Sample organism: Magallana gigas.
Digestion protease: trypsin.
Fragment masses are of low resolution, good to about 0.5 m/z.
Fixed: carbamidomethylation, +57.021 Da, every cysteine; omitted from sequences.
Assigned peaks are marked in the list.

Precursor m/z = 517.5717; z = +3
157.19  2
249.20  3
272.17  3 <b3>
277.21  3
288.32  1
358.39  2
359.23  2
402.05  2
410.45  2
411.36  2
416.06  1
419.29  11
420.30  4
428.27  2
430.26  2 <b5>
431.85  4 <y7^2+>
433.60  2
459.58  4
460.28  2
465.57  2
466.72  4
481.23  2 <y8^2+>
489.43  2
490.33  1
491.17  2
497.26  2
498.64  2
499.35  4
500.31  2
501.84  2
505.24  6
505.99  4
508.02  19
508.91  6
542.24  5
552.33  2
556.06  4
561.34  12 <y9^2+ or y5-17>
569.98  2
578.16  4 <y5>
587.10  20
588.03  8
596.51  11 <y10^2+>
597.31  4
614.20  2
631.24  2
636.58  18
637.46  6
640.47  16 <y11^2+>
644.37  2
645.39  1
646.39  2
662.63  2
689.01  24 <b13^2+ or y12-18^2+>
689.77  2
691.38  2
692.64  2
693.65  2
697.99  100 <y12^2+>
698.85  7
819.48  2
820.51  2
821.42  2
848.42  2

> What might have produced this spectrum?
{"GVDSACVFHNTSTR": 0.99}